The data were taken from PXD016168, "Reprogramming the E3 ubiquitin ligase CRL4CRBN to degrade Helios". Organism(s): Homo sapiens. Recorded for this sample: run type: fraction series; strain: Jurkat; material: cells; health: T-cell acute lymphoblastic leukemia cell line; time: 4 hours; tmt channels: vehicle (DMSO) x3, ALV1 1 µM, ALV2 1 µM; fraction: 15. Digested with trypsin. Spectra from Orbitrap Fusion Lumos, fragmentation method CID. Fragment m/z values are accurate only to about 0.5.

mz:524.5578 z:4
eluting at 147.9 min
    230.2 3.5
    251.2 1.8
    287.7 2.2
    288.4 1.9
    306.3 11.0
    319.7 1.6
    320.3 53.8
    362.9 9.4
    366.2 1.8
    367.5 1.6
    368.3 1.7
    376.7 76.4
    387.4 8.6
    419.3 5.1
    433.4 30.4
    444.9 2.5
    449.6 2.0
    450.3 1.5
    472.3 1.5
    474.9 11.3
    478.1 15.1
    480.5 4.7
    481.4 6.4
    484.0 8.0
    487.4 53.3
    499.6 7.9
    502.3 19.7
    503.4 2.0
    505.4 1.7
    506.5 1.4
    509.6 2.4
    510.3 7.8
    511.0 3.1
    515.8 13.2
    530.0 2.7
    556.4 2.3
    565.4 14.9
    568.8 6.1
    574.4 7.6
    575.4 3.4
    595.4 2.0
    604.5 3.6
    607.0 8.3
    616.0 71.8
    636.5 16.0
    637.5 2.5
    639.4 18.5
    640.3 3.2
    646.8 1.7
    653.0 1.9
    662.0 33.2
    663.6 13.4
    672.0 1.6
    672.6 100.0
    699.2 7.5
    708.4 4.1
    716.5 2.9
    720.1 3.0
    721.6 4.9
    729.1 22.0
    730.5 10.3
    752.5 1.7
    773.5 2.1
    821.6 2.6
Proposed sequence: (+229.16)-SGQHLITAVADHLFK(+229.16)
Reliability: 0.99
Modifications: a TMT 6/10/11-plex tag on the N-terminus and a TMT 6/10/11-plex tag on K15
Elemental formula: C90[13C]8H157N23[15N]2O25
Share of listed intensity explained: 78%
Cleavages seen: 9 of 14
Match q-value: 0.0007
Organism: Homo sapiens
Termini: one end was not made by the enzyme
Residues whose order the peaks leave open: S1-Q3, V9-A10, L13-K15
What each peak is: b(4)(2+) (320.3) | b(5)(2+) (376.7) | y(4)(2+) (387.4) | b(6)(2+) (433.4) | b(7)-H2O(2+) (474.9) | b(7)(2+) (484.0) | b(12)(3+) (487.4) | b(3) (502.3) | b(3)+i (503.4) | y(7)(2+) (530.0) | y(8)(2+) (565.4) | b(10)(2+) (604.5) | y(9)-H2O(2+) (607.0) | y(9)(2+) (616.0) | y(3) (636.5) | y(3)+i (637.5) | b(4) (639.4) | b(4)+i (640.3) | b(11)(2+) (662.0) | y(10)-H2O(2+) (663.6) | y(10)(2+) (672.6) | y(11)(2+) (729.1) | b(12)(2+) (730.5) | y(4) (773.5)